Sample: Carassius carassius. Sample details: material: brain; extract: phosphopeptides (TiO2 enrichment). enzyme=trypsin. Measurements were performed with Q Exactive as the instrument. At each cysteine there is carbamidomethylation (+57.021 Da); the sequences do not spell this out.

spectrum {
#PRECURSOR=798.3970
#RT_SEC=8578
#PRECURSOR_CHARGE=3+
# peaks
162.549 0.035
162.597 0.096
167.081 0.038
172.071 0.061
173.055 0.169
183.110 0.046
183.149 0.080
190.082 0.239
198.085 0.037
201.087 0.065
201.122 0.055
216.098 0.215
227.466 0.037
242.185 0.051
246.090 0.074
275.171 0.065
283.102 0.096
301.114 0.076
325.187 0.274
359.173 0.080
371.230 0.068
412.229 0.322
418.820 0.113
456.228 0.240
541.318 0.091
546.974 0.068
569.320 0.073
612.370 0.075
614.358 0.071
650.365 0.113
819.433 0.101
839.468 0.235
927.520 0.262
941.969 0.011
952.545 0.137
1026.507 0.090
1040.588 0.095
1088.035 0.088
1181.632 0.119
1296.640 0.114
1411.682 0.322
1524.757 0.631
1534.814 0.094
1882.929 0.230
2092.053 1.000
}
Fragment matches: 173.055 -> b2 | 275.171 -> y2 | 283.102 -> b3-H2O | 301.114 -> b3 | 325.187 -> int PLN | 359.173 -> int LNM | 412.229 -> y3 | 456.228 -> int PLNM | 819.433 -> y15++ | 839.468 -> y7 | 941.969 -> y17++ | 952.545 -> y8 | 1181.632 -> y11 | 1296.640 -> y12 | 1411.682 -> y13 | 1524.757 -> y14 | 1882.929 -> y17
Putative peptide: DGQPLNMILDDGGDLTNLVHQK
Confidence: 99%
Formula: C101H165N29O36S | Error: -0.0 ppm | Intensity explained: 48% | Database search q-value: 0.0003 | Neutral mass: 2392.169 Da | Order not fixed by the main ion series: D1-G2, P4-L5, N6-M7, G12-D14, T16-V19, Q21-K22